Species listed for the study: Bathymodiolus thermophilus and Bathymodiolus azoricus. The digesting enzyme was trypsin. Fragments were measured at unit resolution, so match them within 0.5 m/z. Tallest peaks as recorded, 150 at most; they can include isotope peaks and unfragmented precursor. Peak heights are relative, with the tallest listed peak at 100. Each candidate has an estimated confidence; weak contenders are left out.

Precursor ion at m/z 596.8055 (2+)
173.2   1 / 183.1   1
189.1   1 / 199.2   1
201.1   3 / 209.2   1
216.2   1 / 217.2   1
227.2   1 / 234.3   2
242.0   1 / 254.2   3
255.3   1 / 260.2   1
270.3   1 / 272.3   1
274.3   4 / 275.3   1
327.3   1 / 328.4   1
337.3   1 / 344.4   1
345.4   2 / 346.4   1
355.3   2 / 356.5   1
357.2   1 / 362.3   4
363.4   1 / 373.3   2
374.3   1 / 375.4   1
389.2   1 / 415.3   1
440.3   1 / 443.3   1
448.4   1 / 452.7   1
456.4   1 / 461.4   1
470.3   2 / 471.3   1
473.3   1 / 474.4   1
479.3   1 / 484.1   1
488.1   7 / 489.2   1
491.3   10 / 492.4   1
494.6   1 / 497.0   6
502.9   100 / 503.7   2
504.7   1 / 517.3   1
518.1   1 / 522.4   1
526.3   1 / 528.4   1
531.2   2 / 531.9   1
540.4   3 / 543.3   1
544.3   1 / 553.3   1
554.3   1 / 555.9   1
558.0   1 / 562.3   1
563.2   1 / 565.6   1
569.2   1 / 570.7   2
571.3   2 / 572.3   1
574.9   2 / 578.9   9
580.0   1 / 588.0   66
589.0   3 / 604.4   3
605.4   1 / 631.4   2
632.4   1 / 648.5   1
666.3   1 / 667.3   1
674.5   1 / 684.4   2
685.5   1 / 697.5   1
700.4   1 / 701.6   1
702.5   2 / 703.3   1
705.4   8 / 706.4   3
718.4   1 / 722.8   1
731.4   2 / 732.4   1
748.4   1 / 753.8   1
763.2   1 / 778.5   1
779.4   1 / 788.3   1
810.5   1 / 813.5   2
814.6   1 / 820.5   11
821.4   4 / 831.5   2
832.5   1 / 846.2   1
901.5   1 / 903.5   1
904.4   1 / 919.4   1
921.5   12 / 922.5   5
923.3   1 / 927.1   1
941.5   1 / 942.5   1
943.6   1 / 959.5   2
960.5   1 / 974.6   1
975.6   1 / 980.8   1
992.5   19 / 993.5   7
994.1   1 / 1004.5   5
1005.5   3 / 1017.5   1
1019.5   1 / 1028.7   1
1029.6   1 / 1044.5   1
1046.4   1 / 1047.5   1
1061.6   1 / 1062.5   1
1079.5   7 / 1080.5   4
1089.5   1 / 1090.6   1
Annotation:
m/z 588.0: parent-H2O++
m/z 992.5: y9
m/z 921.5: y8
m/z 820.5: y7
m/z 491.3: y4
m/z 705.4: y6
m/z 993.5: y9 isotope
m/z 1079.5: y10
m/z 497.0: y9++
m/z 922.5: y8 isotope
m/z 1080.5: y10 isotope
m/z 821.4: y7 isotope
m/z 362.3: y3
m/z 201.1: b2
m/z 254.2: b3-H2O
m/z 604.4: y5
m/z 706.4: y6 isotope
m/z 540.4: y10++
m/z 684.4: b7-H2O
m/z 702.5: b7
m/z 959.5: b9
m/z 571.3: b6-H2O
m/z 492.4: y4 isotope
m/z 960.5: b9 isotope
m/z 605.4: y5 isotope
m/z 363.4: y3 isotope
m/z 685.5: b7-H2O isotope
m/z 572.3: b6-H2O isotope
m/z 703.3: b7 isotope
Leading candidate: ISATDTIEQSK (confidence 99%)
PTMs: none; Mass error: -1.5 ppm; Measured neutral mass: 1191.596 Da; Residues whose order the peaks leave open: S10-K11